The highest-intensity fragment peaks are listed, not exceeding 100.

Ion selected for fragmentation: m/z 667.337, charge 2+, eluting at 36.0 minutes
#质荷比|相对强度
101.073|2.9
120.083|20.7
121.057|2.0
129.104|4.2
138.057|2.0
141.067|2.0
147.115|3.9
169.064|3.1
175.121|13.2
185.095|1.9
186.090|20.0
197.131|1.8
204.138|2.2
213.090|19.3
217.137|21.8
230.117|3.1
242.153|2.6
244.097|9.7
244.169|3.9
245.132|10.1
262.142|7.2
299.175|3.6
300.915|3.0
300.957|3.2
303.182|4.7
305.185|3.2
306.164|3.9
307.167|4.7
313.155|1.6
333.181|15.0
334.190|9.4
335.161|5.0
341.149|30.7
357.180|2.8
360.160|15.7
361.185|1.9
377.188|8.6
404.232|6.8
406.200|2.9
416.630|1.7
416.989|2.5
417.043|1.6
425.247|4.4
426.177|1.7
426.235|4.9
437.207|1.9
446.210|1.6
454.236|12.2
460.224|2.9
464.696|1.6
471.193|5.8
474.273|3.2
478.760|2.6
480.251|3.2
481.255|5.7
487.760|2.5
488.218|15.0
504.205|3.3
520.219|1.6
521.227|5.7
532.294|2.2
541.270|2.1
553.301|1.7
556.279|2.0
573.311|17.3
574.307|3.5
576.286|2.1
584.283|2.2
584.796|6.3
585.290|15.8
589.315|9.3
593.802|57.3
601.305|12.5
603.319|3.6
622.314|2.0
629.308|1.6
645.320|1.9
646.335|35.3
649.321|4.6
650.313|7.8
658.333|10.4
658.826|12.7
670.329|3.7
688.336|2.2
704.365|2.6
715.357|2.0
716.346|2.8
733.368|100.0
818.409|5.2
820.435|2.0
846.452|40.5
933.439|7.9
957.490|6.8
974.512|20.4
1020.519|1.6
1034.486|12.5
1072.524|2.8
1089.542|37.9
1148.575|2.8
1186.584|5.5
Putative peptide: FPDQLSGGQTQR
P(correct): 0.99
Elemental formula: C56H88N18O20
Cleavages seen: 11 of 11
Observed mass: 1332.659 Da
Order not shown by the fragments: none
Peak identities: 101.073 (imm(Q)), 120.083 (imm(F)), 175.121 (y_1), 185.095 (PD-CO internal), 186.090 (GQ internal), 213.090 (PD internal), 217.137 (a_2), 230.117 (QT internal), 242.153 (QL internal), 244.097 (DQ internal), 245.132 (b_2), 303.182 (y_2), 341.149 (PDQ internal), 357.180 (DQL internal), 360.160 (b_3), 404.232 (y_3), 454.236 (PDQL internal), 460.224 (a_4), 471.193 (b_4-NH3), 478.760 (y_9-H2O²⁺), 487.760 (y_9²⁺), 488.218 (b_4), 532.294 (y_4), 541.270 (PDQLS internal), 573.311 (a_5), 584.283 (b_5-NH3), 584.796 (y_11-H2O²⁺), 585.290 (y_11-NH3²⁺), 589.315 (y_5), 593.802 (y_11²⁺), 601.305 (b_5), 629.308 (y_6-NH3), 646.335 (y_6), 658.333 (precursor-H2O²⁺), 658.826 (precursor-NH3²⁺), 670.329 (b_6-H2O), 688.336 (b_6), 715.357 (y_7-H2O), 716.346 (y_7-NH3), 733.368 (y_7), 846.452 (y_8), 957.490 (y_9-NH3), 974.512 (y_9), 1072.524 (y_10-NH3), 1089.542 (y_10), 1186.584 (y_11)

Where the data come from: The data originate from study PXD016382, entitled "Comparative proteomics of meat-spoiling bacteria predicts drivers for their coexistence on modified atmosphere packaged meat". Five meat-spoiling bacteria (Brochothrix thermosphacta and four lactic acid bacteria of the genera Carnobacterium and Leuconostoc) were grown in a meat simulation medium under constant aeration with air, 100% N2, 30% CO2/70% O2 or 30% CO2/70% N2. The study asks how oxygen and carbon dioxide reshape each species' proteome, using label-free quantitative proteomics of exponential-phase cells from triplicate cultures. Conditions of this sample: material: bacterial cells; medium: meat simulation medium; time: exponential growth phase. Proteins were subjected to digestion with trypsin. Spectra were acquired by HCD fragmentation; the instrument was Q Exactive HF-X.